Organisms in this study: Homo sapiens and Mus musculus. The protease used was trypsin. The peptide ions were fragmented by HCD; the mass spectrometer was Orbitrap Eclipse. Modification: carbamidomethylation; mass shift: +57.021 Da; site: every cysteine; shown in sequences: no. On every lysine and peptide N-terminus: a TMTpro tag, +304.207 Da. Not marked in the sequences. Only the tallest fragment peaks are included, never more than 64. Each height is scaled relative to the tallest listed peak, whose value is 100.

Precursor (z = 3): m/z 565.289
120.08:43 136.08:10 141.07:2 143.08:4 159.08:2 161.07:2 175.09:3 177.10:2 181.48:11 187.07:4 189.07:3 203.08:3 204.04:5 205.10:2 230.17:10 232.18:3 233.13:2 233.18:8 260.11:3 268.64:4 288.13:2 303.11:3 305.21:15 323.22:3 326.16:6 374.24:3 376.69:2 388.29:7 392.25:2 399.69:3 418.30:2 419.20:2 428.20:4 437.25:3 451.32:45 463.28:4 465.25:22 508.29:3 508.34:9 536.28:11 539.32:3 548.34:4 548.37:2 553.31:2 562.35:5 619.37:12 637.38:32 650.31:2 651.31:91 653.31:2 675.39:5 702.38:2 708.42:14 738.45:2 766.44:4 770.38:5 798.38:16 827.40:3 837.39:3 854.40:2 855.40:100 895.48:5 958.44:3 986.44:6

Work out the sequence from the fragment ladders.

The precursor at m/z 565.289, charge 3+, has a neutral mass of 1692.845 Da.

y ladder from the C-terminus, baseline water + proton = 19.018:
y1 451.32: +432.30 = K(+304.21)
y? 637.38: +186.06 = possibly W, or A + D, or E + G (order not shown)
y? 708.42: +71.04 = A
From the last y ion up to MH+: 985.43 = residues not identified by this step

b ladder, starting at 1.007 for a proton, read from the N-terminus:
b1 465.25: +464.24 = C(+57.02) with the terminal +304.21
b2 536.28: +71.03 = A
b3 651.31: +115.03 = D
b4 798.38: +147.07 = F
b5 855.40: +57.02 = G
b6 986.44: +131.04 = M

From these steps alone: CADFGMA<gap 186.06>K.

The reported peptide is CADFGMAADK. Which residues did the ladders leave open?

AD accounts for the 186.06 gap (calc. 186.064).
The whole peptide comes to 1692.846 Da, against 1692.845 measured.

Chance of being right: 99%
Peak assignments: 120.08 -> immonium F, 143.08 -> int AA, 159.08 -> int AD-CO, 161.07 -> int GM-CO, 175.09 -> int MA-CO, 177.10 -> int FG-CO, 187.07 -> int AD, 189.07 -> int GM, 203.08 -> int MA, 205.10 -> int FG, 260.11 -> int GMA, 305.21 -> tag ion, 437.25 -> a1, 451.32 -> y1, 465.25 -> b1, 508.29 -> a2, 536.28 -> b2, 548.34 -> y2-H2O, 619.37 -> y3-H2O, 637.38 -> y3, 651.31 -> b3, 708.42 -> y4, 770.38 -> a4, 798.38 -> b4, 827.40 -> a5, 837.39 -> b5-H2O, 855.40 -> b5, 958.44 -> a6, 986.44 -> b6